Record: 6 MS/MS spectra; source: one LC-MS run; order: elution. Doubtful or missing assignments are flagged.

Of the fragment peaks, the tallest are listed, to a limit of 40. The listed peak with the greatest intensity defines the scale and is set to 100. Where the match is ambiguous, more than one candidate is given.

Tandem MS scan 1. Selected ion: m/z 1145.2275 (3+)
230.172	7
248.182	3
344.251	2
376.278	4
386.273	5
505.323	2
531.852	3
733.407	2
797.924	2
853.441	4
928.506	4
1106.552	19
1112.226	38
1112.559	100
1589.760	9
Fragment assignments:
230.172  tag ion
376.278  y1+
386.273  b1+
505.323  y2+
531.852  y5++
733.407  y8++
797.924  y9++
853.441  y10-H2O++
928.506  b6+
Interpretation: [TMT6plex]-RPTETNPVTSNS[Phospho]DEEC[Carbamidomethyl]NETVK[TMT6plex]EK[TMT6plex] with an M+2 precursor
Probability correct: 35%
Other candidates: [TMT6plex]-RPTETNPVTS[Phospho]NSDEEC[Carbamidomethyl]NETVK[TMT6plex]EK[TMT6plex] with an M+2 precursor, 30%; [TMT6plex]-RPTETNPVT[Phospho]SNSDEEC[Carbamidomethyl]NETVK[TMT6plex]EK[TMT6plex] with an M+2 precursor, 15%
Measured neutral mass: 3432.661 Da (M+2 peak)

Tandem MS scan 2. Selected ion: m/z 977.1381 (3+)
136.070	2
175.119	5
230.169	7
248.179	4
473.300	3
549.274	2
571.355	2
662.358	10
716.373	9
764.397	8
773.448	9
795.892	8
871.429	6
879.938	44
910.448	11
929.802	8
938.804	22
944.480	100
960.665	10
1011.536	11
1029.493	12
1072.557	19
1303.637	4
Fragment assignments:
175.119  y1+
230.169  tag ion
473.300  b2+
571.355  y5+
764.397  y14-H3PO4++
773.448  y7+
795.892  b11++
879.938  b13-H3PO4++
910.448  y16-H3PO4++
1011.536  b7+
1029.493  b16-H3PO4++
1072.557  y10+
1303.637  b9+
Interpretation: [TMT6plex]-SRPTPQDYEMRVS[Phospho]PSDTTPLVSR with an M+1 precursor
Probability correct: 90%
PTMs: a TMT 6/10/11-plex tag on the N-terminus and phosphorylation on S13
Measured neutral mass: 2928.392 Da (M+1 peak)

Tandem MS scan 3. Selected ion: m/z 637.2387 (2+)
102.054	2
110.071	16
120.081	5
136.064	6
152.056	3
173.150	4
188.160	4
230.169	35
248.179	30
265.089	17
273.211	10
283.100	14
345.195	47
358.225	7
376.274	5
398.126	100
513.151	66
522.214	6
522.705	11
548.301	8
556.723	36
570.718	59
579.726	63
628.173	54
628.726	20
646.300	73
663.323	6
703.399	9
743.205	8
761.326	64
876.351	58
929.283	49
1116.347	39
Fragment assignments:
230.169  tag ion
345.195  b1+
398.126  y3+
513.151  y4+
628.173  y5+
628.726  prec-NH3++
646.300  b3+
743.205  y6+
761.326  b4+
876.351  b5+
929.283  y7+
Interpretation: [TMT6plex]-DWDDDQND with a sodium ion in place of a proton (+21.982 Da); the site is not settled
Probability correct: 90%
Measured neutral mass: 1272.463 Da

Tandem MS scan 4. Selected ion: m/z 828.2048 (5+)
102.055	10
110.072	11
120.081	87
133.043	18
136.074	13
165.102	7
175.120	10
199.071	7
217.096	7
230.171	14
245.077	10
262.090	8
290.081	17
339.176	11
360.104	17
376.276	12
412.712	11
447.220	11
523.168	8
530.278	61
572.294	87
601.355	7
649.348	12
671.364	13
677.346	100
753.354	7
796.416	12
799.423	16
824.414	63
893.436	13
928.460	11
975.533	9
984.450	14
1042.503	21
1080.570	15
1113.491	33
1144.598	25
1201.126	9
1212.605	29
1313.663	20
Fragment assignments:
102.055  immonium E
110.072  immonium H
120.081  immonium F
133.043  immonium C(cam)
136.074  immonium Y
175.120  y1+
230.171  tag ion
245.077  int DE
290.081  int C[Carbamidomethyl]E
360.104  int DED
523.168  int DEDY
530.278  b3+
572.294  y4+
601.355  int QDK[TMT6plex]
649.348  a4+
671.364  y5+
677.346  b4+
796.416  a5+
799.423  y6+
824.414  b5+
928.460  y7+
984.450  b6+
1042.503  y8+
1080.570  y16++
1113.491  b7+
1144.598  y17++
1201.126  y18++
1212.605  y10+
1313.663  y11+
Interpretation: [TMT6plex]-GNEFFC[Carbamidomethyl]EVDEDYIQDK[TMT6plex]FNLTGLNEQVPHYR with an M+2 precursor
Probability correct: 98%
PTMs: a TMT 6/10/11-plex tag on the N-terminus, carbamidomethylation on C6 and a TMT 6/10/11-plex tag on K16
Measured neutral mass: 4135.988 Da (M+2 peak)

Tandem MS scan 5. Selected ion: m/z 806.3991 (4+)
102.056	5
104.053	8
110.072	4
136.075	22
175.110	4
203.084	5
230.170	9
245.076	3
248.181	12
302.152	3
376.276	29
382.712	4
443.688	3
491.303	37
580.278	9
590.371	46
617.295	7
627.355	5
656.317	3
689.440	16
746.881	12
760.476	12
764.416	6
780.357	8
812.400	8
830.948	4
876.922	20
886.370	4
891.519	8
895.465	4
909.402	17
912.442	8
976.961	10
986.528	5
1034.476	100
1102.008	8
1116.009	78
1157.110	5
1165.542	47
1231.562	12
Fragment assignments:
102.056  immonium E
104.053  immonium M
136.075  immonium Y
203.084  int MA
230.170  tag ion
245.076  int ED
302.152  int VMA
376.276  y1+
491.303  y2+
590.371  y3+
617.295  b3+
689.440  y4+
746.881  b8++
760.476  y5+
780.357  b4+
812.400  b9++
876.922  b10++
891.519  y6+
909.402  b5+
912.442  b11++
976.961  b12++
1034.476  b13++
1116.009  b14++
1165.542  b15++
Interpretation: [TMT6plex]-EEEYEPEK[TMT6plex]MEAEDYVMAVVDK[TMT6plex] with an M+2 precursor
Probability correct: 99%
PTMs: a TMT 6/10/11-plex tag on the N-terminus, a TMT 6/10/11-plex tag on K8 and a TMT 6/10/11-plex tag on K21
Measured neutral mass: 3221.567 Da (M+2 peak)

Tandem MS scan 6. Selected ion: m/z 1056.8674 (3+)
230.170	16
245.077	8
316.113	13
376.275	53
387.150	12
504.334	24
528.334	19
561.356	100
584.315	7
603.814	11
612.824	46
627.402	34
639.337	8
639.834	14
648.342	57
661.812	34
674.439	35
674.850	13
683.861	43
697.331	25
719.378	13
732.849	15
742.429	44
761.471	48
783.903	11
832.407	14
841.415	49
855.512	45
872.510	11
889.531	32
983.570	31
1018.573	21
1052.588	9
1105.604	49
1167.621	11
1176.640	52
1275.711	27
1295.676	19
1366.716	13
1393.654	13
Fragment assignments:
230.170  tag ion
245.077  int ED
316.113  int AED
376.275  y1+
387.150  int AAED
504.334  y2+
528.334  b3+
561.356  y3+
627.402  b4+
674.439  y4+
742.429  b5+
761.471  y5+
855.512  b6+
872.510  y6-NH3+
889.531  y6+
983.570  b7+
1018.573  y7+
1052.588  b8-H3PO4+
1105.604  y8+
1167.621  b9-H3PO4+
1176.640  y9+
1275.711  y10+
1295.676  b11-H3PO4+
1366.716  b12-H3PO4+
1393.654  b11+
Interpretation: [TMT6plex]-GLQVDLQS[Phospho]DGAAAEDIVASEQSLGQK[TMT6plex] with an M+1 precursor
Probability correct: 99%
PTMs: a TMT 6/10/11-plex tag on the N-terminus, phosphorylation on S8 and a TMT 6/10/11-plex tag on K26
Measured neutral mass: 3167.580 Da (M+1 peak)

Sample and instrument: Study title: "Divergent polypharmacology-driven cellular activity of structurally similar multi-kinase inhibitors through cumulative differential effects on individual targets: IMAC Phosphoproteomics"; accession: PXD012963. The specimen is from Homo sapiens. Sample conditions: strain: NCI-H1155; material: cells; health: lung cancer cell line; dose: 1 µM; time: 3 h; extract: IMAC phosphopeptide enrichment; tmt channels: DMSO vehicle, foretinib, cabozantinib (duplicates each). Digestion was done with trypsin. The instrument was Q Exactive.